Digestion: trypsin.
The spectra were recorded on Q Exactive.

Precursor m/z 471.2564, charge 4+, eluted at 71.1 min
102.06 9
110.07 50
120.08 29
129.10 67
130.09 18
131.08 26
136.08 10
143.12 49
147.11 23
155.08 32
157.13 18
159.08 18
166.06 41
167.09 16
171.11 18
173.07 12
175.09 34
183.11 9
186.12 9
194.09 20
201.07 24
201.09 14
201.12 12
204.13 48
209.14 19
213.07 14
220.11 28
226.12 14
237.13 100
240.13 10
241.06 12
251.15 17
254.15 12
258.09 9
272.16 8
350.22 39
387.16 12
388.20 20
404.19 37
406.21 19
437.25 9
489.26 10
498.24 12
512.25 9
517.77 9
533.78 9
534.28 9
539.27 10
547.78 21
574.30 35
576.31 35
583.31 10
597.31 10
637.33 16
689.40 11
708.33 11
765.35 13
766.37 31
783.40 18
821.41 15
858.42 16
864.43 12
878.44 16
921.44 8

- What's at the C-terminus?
  The residue is lysine (K).

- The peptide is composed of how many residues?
  It contains 17 residues.

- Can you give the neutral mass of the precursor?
  1880.996 Da, found by subtracting 1.00728 from the m/z and multiplying the difference by 4.

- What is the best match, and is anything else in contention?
    VHLSAEEKEAVLGLW[+15.9949]GK	very likely

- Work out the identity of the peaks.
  [(102.06, "E immonium"), (110.07, "H immonium"), (129.10, "y1-H2O"), (130.09, "y1-NH3"), (147.11, "y1"), (186.12, "y2-H2O"), (204.13, "y2"), (209.14, "a2"), (237.13, "b2"), (254.15, "LSA-H2O internal"), (272.16, "LSA internal"), (350.22, "b3"), (388.20, "y3-H2O"), (406.21, "y3"), (437.25, "b4"), (512.25, "b9^2"), (539.27, "b10-NH3^2"), (547.78, "b10^2"), (576.31, "y5"), (597.31, "b11^2"), (637.33, "b6"), (689.40, "y6"), (766.37, "b7")]

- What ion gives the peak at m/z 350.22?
  The annotation at m/z 350.22 is b3, which stands for the first 3 residues (VHL), charge 1+.

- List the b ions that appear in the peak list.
  b2, b3, b4, b6, b7, b9, b10 and b11.

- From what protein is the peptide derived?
  Hemoglobin subunit beta (HBB, P02067), residues 2 to 18 (not unique: other genes encoding it, 9).